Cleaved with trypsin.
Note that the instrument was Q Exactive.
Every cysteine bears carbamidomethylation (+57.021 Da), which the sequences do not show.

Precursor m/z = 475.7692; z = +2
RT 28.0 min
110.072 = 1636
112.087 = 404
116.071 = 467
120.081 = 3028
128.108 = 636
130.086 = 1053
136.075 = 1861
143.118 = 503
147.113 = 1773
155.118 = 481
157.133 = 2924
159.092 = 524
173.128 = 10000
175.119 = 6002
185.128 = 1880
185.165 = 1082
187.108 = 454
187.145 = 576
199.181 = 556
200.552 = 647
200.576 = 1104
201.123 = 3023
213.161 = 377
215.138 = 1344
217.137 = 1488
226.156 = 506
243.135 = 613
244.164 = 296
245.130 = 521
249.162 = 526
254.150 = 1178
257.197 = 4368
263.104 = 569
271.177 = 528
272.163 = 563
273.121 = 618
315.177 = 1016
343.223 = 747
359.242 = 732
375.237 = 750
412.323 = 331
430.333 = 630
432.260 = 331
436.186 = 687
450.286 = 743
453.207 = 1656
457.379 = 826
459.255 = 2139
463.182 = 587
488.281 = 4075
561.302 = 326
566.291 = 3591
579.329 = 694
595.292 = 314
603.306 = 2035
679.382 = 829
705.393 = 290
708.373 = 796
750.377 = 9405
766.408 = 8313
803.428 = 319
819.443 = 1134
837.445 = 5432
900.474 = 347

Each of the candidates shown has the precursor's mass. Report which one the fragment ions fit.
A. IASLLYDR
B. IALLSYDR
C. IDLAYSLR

A; IASLLYDR.

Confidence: 99%
Peak assignments: 112.087 is Imm-R-NH3, 136.075 is Imm-Y, 157.133 is a2, 175.119 is y1, 185.128 is b2, 244.164 is a3, 254.150 is b3-H2O, 272.163 is b3, 273.121 is y2-NH3, 436.186 is y3-NH3, 453.207 is y3, 566.291 is y4, 679.382 is y5, 766.408 is y6, 819.443 is y7-H2O, 837.445 is y7